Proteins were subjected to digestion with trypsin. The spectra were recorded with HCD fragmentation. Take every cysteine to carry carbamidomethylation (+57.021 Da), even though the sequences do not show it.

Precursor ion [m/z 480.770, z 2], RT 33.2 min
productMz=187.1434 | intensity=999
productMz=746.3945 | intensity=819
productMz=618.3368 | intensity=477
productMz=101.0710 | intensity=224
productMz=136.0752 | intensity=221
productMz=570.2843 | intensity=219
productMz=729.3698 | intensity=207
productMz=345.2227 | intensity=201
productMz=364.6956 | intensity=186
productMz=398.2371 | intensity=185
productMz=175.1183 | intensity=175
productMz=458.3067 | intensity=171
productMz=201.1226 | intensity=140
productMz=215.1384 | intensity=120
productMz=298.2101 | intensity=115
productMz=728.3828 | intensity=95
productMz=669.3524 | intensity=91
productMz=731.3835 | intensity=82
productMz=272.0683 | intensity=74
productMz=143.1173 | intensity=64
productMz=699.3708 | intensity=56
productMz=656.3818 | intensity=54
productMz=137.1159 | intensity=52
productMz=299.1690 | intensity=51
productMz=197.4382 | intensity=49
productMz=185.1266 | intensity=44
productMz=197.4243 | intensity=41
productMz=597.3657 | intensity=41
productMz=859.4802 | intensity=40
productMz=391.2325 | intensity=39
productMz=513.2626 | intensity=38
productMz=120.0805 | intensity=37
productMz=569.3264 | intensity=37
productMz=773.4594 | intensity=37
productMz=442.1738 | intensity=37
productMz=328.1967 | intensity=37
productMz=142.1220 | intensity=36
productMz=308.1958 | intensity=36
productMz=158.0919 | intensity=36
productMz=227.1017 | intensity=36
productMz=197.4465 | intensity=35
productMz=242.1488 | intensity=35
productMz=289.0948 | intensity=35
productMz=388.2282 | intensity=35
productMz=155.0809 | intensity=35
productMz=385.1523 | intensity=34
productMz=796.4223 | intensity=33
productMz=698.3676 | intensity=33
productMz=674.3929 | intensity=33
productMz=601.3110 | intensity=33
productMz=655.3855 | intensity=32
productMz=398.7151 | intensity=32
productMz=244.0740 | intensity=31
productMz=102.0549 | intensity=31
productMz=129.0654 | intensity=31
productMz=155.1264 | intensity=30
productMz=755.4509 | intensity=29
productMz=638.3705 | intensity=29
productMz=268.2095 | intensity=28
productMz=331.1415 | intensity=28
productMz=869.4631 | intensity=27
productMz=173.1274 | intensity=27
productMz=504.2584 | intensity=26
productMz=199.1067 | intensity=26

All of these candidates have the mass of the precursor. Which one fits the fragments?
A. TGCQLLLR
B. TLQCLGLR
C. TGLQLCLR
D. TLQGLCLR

Answer: B
Compare the matched b and y ions: 2 for A, 7 for B, 2 for C and 5 for D.

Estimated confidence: very likely
Assignments: 187.1434 is a2, 746.3945 is y6, 618.3368 is y5, 101.0710 is immonium Q, 729.3698 is y6-NH3, 345.2227 is y3, 175.1183 is y1, 458.3067 is y4, 215.1384 is b2, 859.4802 is y7, 328.1967 is y3-NH3, 158.0919 is y1-NH3, 242.1488 is internal LQ, 289.0948 is internal QC, 601.3110 is y5-NH3, 331.1415 is internal CLG